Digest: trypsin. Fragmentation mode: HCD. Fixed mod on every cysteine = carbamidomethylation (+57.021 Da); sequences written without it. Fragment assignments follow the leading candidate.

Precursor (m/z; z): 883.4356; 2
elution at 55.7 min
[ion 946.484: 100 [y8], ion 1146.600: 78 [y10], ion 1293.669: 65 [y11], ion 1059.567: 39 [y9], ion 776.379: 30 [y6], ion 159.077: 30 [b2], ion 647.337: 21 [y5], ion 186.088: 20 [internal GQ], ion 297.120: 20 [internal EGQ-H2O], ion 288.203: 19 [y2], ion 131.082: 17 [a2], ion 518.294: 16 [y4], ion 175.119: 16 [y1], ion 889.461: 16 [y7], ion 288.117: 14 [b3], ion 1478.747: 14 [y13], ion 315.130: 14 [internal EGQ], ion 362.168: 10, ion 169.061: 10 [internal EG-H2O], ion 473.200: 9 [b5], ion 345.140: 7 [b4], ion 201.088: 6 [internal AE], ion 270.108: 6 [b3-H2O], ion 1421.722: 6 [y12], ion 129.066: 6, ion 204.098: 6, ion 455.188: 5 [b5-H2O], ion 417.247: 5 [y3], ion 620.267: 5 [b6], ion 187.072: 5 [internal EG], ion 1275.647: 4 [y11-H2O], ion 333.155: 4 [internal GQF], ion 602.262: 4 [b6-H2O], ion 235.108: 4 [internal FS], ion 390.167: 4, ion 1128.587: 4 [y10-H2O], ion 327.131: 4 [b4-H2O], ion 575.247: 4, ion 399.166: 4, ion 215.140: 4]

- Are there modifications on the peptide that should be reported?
  No, none to report.

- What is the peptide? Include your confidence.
  1. SAEGQFSLGLEETELR (confidence 0.99)

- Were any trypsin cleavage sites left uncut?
  No missed cleavages.